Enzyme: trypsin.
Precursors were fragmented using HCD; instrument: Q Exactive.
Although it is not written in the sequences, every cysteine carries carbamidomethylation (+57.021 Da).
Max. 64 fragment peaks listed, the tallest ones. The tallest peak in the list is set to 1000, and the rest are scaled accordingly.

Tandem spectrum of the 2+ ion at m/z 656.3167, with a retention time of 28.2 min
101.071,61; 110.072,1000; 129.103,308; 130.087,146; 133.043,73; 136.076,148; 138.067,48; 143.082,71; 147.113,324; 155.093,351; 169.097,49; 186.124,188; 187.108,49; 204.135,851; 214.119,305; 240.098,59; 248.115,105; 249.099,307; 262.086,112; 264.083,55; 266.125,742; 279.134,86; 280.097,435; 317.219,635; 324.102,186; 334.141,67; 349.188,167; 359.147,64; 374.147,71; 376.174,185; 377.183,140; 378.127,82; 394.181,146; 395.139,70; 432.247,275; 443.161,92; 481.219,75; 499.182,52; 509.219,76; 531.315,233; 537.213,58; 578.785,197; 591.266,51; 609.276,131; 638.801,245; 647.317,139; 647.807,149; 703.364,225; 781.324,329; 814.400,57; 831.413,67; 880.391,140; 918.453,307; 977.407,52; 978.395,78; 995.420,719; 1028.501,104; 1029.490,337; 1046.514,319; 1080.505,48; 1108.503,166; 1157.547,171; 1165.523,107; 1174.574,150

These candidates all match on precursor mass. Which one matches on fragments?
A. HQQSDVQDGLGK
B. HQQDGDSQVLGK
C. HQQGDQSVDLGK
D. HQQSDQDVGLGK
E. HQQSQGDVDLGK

E, namely HQQSQGDVDLGK.

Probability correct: 0.99
Marked peaks: 101.071 (immonium Q), 110.072 (immonium H), 129.103 (y1-18), 130.087 (y1-17), 147.113 (y1), 186.124 (y2-18), 187.108 (y2-17), 204.135 (y2), 248.115 (b2-18), 249.099 (b2-17), 266.125 (b2), 317.219 (y3), 376.174 (b3-18), 394.181 (b3), 432.247 (y4), 481.219 (b4), 531.315 (y5), 578.785 (y11-18^2+), 591.266 (b5-18), 609.276 (b5), 647.317 (prec-18^2+), 647.807 (prec-17^2+), 703.364 (y7), 781.324 (b7), 814.400 (y8-17), 880.391 (b8), 918.453 (y9), 977.407 (b9-18), 978.395 (b9-17), 995.420 (b9), 1028.501 (y10-18), 1029.490 (y10-17), 1046.514 (y10), 1080.505 (a10), 1108.503 (b10), 1157.547 (y11-17), 1165.523 (b11), 1174.574 (y11)